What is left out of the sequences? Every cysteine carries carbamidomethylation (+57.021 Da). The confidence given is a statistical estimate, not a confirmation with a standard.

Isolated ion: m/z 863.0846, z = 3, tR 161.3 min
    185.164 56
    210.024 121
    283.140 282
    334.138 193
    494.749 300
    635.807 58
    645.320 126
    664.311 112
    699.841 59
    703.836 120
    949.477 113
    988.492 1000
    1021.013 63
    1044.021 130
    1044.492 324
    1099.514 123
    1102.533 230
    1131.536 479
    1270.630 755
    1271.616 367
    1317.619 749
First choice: FADLDLDRNAWPANPQVETATDK, 0.90
Modifications: none
Elemental formula: C113H171N31O39
Calculated mass: 2586.2350 Da
Precursor error: -1.2 ppm
Bond coverage: 6 of 22
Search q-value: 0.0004
Protein: Sodium/alanine symporter (PP_0496, Q88QJ5)
Measured neutral mass: 2586.232 Da
Order taken from the database: F1-D3, L4-A10, P12-A13, P15-V17, E18-K23
Fragment matches:
y6	664.311
y9	988.492
y9^2	494.749
y10	1102.533
y12	1270.630
b3	334.138
b10	1131.536
b11	1317.619
PAN internal	283.140

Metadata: Origin (species): Pseudomonas putida KT2440. Sample details: strain: PaW85 (KT2440 isogenic); material: whole cells; genotype: wild type; medium: M9 glucose + casamino acids; time: mid-log phase. Protease used: trypsin. The data come from LTQ Orbitrap XL.